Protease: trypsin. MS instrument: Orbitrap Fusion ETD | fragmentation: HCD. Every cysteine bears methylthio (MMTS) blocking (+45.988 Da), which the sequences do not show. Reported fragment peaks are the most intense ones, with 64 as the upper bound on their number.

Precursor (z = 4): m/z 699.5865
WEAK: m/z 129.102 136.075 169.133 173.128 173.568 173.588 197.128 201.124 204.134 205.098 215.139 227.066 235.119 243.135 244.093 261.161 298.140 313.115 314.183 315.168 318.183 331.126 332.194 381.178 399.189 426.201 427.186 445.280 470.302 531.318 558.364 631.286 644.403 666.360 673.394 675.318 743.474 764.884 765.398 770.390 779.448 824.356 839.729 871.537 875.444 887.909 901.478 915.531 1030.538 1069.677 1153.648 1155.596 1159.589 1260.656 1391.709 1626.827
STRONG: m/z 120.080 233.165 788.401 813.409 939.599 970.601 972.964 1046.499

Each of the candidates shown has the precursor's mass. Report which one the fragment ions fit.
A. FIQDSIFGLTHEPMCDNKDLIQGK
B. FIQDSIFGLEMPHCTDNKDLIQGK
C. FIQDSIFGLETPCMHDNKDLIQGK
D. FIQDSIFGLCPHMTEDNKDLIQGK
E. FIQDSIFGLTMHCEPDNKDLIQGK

Answer: D
Matched fragment ions of the b and y series: 11 for A, 11 for B, 11 for C, 16 for D and 11 for E.

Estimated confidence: 99%
Fragment annotation: imm. F (120.080), y1-H2O (129.102), int. SI-CO (173.128), int. SI (201.124), y2 (204.134), int. FG (205.098), a2 (233.165), int. PH (235.119), int. QD (244.093), b2 (261.161), int. QDS-H2O (313.115), y3-H2O (314.183), y3-NH3 (315.168), int. IFG (318.183), int. QDS (331.126), y3 (332.194), y4 (445.280), int. KDLI (470.302), y5 (558.364), y6 (673.394), y13(2+) (764.884), y14(2+) (813.409), y15(2+) (887.909), y8 (915.531), y17(2+) (972.964), y9 (1030.538), y18(2+) (1046.499), y10 (1159.589), y11 (1260.656), y12 (1391.709)